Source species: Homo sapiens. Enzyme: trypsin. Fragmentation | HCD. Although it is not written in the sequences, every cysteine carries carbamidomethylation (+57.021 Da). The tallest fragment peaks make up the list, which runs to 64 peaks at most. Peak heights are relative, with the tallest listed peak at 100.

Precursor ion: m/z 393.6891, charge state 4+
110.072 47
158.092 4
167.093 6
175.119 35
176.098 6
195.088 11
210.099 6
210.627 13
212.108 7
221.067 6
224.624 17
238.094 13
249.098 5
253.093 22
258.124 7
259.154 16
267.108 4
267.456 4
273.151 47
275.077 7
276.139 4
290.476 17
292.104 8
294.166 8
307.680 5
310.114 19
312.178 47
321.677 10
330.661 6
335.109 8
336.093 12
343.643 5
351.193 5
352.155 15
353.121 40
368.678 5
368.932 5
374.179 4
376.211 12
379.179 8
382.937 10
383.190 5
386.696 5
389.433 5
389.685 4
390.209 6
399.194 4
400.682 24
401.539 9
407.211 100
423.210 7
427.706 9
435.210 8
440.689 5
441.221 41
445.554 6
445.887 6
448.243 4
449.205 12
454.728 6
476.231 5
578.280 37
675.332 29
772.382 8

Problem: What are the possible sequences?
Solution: (+43.01)-GHDHRGPPPHEHR
Conf.: very high

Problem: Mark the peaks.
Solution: 110.07 H immonium, 158.09 y1-NH3, 175.12 y1, 210.10 a2, 212.11 y3-H2O(2+), 238.09 b2, 249.10 HE-H2O internal, 253.09 HD internal, 267.11 HE internal, 267.46 b7(3+), 294.17 y2-H2O, 312.18 y2, 335.11 b3-H2O, 343.64 b6-NH3(2+), 352.16 b6(2+), 353.12 b3, 386.70 y6(2+), 389.43 precursor-NH3(4+), 389.69 precursor-NH3(4+) isotope, 400.68 b7(2+), 407.21 y10(3+), 423.21 y3-H2O, 441.22 y3, 445.55 y11(3+), 445.89 y11(3+) isotope, 448.24 HRGP internal, 449.21 b8(2+), 454.73 y8-H2O(2+), 578.28 y4, 675.33 y5, 772.38 y6

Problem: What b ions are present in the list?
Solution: b2, b3, b6, b7 and b8.

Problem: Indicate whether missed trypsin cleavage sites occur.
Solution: The enzyme failed to cut after R5, giving a count of 1.